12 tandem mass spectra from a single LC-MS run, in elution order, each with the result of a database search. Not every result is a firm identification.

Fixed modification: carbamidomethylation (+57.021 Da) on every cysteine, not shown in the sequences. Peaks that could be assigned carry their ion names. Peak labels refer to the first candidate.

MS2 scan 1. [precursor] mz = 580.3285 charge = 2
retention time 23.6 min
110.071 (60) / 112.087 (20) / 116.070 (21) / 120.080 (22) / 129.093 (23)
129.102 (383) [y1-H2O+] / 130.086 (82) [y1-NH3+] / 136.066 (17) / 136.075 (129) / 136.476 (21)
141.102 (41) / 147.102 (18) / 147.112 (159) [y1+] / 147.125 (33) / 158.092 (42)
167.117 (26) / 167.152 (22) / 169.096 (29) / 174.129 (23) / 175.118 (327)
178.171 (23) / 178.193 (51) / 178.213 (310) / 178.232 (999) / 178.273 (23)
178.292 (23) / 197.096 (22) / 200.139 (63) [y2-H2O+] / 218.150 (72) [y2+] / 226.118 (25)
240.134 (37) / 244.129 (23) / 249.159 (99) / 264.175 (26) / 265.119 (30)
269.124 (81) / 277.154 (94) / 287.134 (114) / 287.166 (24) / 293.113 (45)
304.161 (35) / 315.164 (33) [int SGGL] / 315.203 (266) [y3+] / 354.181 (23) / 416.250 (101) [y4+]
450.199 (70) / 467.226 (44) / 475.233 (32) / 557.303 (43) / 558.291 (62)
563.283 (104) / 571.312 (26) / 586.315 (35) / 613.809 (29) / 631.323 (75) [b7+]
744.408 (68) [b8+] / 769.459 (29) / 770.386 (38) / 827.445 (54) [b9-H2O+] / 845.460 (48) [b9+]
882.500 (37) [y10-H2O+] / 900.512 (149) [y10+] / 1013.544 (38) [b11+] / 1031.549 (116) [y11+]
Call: KMGSGGLITPAK
Assignment confidence: very high, 99%
Chemical formula: C50H90N14O15S | Calculated mass: 1158.6431 Da | Taxon: Arabidopsis thaliana | Residues whose order the peaks leave open: G3-L7

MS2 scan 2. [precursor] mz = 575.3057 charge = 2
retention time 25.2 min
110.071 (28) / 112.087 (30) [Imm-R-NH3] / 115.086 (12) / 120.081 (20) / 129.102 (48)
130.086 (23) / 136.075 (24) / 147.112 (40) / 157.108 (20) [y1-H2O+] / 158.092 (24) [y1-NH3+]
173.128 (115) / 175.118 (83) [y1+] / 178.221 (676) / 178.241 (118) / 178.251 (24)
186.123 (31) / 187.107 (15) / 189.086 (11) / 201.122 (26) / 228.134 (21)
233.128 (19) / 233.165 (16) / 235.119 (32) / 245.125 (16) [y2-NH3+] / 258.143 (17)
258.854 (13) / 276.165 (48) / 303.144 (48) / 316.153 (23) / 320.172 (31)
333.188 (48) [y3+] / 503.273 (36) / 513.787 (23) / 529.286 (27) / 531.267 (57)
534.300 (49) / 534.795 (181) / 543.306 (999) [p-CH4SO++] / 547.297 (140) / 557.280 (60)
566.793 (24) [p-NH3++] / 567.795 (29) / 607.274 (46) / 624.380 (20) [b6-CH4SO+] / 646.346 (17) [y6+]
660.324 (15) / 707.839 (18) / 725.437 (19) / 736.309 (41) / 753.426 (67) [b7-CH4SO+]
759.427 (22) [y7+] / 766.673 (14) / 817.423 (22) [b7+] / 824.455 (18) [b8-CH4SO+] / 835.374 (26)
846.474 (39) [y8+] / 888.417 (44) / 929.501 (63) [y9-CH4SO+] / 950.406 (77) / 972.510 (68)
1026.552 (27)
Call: RM[Oxidation]SLLAEASR
Assignment confidence: high, 90%
Chemical formula: C46H84N16O16S | Calculated mass: 1148.5972 Da | Residues whose order the peaks leave open: R1-M2, L5-E7, A8-S9

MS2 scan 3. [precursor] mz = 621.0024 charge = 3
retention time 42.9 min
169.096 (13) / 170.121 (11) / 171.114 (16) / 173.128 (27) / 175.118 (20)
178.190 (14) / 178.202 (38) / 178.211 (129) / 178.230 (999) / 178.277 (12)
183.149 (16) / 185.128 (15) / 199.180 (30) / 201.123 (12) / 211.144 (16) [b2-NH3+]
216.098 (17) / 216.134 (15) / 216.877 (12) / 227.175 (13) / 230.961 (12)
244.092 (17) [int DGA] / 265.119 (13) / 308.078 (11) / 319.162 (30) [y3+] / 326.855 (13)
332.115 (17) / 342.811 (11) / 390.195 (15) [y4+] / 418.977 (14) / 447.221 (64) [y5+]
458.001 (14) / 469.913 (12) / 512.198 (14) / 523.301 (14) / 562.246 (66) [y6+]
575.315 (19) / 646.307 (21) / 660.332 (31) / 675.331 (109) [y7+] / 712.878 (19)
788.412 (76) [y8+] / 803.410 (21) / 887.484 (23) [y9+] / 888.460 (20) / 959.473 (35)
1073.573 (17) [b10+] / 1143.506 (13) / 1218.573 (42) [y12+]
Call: KVTVSKDDTVILDGAGDK
Assignment confidence: high, 90%
Chemical formula: C79H137N21O30 | Calculated mass: 1859.9840 Da | Residues whose order the peaks leave open: K1-K6, D7-T9, G16-K18

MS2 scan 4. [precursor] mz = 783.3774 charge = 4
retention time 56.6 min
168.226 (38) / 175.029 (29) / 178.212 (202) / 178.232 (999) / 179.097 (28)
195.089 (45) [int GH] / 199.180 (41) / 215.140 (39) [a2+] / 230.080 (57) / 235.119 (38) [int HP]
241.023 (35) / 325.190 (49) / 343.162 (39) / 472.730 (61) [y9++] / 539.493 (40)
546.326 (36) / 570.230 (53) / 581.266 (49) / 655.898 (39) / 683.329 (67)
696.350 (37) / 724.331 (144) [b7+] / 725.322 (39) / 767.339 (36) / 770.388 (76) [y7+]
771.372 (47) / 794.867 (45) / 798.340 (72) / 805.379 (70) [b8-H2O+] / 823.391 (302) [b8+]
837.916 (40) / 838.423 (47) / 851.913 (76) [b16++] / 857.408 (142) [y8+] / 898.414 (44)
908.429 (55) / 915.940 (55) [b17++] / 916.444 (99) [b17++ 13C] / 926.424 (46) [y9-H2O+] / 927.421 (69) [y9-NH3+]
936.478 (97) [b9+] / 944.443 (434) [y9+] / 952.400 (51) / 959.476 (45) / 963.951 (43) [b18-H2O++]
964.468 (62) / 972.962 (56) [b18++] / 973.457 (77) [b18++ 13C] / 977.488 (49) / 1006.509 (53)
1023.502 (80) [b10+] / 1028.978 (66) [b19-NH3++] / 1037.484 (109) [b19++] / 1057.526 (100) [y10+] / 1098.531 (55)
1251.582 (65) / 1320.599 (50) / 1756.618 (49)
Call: LEGHTDAVISVSCHPVQNEISSSGNHLDK
Assignment confidence: high, 90%
Chemical formula: C130H208N40O48S | Calculated mass: 3129.4785 Da | Residues whose order the peaks leave open: L1-A7, V11-V16, S23-K29

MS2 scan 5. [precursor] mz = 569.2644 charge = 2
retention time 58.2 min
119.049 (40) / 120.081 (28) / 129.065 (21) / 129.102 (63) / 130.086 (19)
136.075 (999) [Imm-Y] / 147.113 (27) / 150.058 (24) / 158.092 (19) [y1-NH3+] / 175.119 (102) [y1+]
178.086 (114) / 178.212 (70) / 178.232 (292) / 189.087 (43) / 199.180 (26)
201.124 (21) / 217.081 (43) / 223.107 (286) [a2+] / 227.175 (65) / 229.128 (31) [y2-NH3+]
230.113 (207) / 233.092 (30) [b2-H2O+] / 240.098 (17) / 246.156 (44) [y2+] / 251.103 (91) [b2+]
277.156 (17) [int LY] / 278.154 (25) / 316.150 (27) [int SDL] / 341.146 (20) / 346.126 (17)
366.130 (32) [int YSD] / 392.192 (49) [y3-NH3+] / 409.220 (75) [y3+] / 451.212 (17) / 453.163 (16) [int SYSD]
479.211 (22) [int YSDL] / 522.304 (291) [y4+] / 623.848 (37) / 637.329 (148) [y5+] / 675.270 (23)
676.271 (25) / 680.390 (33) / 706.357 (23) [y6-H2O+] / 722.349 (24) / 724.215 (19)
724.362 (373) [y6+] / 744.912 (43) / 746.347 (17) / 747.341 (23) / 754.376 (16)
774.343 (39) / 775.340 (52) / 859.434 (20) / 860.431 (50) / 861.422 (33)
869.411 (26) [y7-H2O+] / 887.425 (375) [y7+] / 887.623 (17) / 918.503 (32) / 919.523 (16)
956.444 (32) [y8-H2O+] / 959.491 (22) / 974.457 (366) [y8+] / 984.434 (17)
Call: YSYSDLYAR
Assignment confidence: very high, 99%
Chemical formula: C52H72N12O17 | Calculated mass: 1136.5138 Da | Residues whose order the peaks leave open: none

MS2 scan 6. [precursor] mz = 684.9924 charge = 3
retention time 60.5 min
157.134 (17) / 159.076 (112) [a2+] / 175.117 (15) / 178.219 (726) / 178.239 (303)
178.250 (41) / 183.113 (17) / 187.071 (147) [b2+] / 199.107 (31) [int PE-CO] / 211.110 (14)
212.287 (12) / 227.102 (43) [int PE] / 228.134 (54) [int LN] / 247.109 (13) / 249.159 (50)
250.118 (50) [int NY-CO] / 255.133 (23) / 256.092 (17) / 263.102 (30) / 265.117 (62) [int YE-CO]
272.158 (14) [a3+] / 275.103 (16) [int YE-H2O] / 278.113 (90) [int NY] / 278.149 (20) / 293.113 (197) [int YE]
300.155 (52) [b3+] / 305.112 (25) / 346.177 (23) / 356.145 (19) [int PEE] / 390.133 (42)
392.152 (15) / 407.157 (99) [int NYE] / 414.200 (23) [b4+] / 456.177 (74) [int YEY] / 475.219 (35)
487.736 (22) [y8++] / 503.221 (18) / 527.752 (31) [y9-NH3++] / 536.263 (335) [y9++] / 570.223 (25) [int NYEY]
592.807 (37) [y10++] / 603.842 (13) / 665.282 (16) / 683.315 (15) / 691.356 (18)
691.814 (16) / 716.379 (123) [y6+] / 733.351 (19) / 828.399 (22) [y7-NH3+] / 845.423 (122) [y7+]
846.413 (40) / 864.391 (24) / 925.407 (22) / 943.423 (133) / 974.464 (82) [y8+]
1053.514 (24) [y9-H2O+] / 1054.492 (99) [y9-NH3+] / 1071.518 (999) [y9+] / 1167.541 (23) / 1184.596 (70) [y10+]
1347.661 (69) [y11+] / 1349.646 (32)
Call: DALNYEYIPEEGQNNRK
Assignment confidence: very high, 99%
Chemical formula: C88H133N25O32 | Calculated mass: 2051.9548 Da | Residues whose order the peaks leave open: D1-A2, Y5-E6, G12-K17

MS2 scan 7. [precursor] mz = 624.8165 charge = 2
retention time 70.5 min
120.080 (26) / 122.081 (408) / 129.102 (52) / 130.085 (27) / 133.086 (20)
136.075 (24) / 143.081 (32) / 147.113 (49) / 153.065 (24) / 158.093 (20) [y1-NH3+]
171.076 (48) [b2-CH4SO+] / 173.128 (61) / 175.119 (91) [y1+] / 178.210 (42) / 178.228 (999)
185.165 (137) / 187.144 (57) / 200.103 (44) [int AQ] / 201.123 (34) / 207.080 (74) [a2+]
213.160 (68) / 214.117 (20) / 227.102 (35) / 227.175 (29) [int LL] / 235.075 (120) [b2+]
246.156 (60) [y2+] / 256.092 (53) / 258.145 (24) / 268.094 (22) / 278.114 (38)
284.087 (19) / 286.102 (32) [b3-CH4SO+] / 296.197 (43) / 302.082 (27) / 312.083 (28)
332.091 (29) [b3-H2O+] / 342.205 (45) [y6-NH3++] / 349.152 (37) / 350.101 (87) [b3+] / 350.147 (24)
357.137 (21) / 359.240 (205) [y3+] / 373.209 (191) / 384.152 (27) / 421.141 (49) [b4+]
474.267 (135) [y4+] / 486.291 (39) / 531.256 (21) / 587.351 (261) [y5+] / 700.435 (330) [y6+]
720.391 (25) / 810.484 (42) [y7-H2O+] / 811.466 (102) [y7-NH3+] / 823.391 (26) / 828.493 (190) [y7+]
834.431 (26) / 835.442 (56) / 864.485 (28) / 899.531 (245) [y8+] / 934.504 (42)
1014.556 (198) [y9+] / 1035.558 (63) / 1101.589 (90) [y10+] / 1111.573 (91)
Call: M[Oxidation]SDAQLLDIAR
Assignment confidence: very high, 99%
Chemical formula: C51H89N15O19S | Calculated mass: 1247.6180 Da | Residues whose order the peaks leave open: none
Apparently also in the isolation window: VLTVNYALPEK, 2+, precursor 623.86. Ions: y1+ 147.113, b2+ 213.160, y3+ 373.209, y4+ 486.291, y6+ 720.391, y7+ 834.431

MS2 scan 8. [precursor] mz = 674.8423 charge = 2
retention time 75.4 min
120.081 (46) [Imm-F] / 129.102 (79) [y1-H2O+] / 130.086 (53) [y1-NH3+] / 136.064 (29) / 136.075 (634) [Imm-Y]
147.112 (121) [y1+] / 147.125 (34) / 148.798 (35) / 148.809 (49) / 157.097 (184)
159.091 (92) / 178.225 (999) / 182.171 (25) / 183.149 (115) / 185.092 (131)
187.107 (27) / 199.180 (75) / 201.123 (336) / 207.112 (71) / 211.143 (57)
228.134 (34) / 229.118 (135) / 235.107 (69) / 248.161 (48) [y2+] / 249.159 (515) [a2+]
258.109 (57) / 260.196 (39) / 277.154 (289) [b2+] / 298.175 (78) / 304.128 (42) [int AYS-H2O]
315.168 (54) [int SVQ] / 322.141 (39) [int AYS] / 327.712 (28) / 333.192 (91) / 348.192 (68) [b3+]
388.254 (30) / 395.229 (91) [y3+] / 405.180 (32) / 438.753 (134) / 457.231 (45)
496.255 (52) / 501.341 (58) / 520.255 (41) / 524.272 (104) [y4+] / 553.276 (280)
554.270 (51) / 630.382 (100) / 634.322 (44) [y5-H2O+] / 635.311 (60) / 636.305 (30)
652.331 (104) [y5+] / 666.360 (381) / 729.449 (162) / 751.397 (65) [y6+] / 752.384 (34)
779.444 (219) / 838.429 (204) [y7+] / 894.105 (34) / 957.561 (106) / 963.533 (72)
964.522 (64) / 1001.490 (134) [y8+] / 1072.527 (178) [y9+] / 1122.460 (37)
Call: LYAYSVQEFTK
Assignment confidence: very high, 99%
Chemical formula: C64H93N13O19 | Calculated mass: 1347.6711 Da | Residues whose order the peaks leave open: L1-Y2

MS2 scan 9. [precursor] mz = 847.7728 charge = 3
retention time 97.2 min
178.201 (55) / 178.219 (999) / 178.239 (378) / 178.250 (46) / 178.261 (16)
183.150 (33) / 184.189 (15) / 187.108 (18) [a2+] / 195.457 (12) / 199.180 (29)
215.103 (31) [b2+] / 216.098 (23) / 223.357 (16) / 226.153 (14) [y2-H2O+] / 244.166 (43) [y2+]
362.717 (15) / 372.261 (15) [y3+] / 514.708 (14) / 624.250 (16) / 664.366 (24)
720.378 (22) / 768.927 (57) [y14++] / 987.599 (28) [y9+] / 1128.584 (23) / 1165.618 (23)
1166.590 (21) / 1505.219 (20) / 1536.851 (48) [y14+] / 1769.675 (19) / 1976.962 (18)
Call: VDSQSDYPIPLSHDGIFANLKPK
Assignment confidence: low, 60%

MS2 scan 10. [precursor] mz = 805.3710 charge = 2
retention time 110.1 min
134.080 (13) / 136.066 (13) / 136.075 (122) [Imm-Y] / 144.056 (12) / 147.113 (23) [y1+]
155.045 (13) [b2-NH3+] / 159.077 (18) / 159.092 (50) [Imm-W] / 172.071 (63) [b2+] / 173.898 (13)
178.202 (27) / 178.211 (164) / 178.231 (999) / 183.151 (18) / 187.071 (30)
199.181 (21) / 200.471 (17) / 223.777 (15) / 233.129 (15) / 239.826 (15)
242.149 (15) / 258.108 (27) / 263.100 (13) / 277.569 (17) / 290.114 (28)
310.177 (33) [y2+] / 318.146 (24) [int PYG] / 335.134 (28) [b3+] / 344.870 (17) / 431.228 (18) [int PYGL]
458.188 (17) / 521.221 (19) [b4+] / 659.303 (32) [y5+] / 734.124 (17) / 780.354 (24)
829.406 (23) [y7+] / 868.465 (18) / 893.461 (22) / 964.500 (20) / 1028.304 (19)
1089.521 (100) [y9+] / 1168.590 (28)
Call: GNYWPYGLSFDYK
Assignment confidence: very high, 99%
Chemical formula: C79H100N16O21 | Calculated mass: 1608.7249 Da | Residues whose order the peaks leave open: G1-N2, P5-Y6, G7-L8, S9-D11

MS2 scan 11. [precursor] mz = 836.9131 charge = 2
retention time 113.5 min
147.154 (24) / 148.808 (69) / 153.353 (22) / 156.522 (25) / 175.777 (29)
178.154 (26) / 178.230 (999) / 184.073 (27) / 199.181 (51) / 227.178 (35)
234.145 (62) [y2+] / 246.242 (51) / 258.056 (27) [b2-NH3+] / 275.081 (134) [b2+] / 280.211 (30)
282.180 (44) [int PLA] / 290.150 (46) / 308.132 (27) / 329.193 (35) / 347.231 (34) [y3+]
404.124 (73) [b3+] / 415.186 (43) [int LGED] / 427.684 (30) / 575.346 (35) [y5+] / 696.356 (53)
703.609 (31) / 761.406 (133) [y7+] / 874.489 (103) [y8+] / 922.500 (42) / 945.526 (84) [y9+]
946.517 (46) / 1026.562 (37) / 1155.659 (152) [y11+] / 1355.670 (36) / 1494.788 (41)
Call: NCENPLALGEDLISK
Assignment confidence: very high, 99%
Chemical formula: C70H117N19O26S | Calculated mass: 1671.8138 Da | Residues whose order the peaks leave open: N1-C2, P5-L6, G9-E10, D11-L12, S14-K15

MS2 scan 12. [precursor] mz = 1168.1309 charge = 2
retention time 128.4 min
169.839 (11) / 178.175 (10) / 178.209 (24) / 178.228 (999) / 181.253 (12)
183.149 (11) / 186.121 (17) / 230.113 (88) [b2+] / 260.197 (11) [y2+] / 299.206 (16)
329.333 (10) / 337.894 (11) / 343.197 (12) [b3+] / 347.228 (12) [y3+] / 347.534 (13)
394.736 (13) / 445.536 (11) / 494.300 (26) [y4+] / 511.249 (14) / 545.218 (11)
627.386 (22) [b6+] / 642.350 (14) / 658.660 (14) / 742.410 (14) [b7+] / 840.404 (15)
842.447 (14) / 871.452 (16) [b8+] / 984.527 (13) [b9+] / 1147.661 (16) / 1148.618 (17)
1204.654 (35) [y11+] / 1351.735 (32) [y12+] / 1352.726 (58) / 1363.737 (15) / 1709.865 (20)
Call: TQIGKVDEIFGPINESLFSIK
Assignment confidence: very high, 99%
Chemical formula: C107H171N25O33 | Calculated mass: 2334.2471 Da | Residues whose order the peaks leave open: T1-Q2, G4-V6, G11-L17, I20-K21

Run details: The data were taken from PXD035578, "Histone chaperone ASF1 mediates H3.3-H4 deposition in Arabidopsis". The analysed material came from Arabidopsis thaliana. Recorded for this sample: strain: Col-0; method: IP-MS, 140 min gradient, Orbitrap. Peptides were generated by digestion with trypsin. Acquired with HCD fragmentation.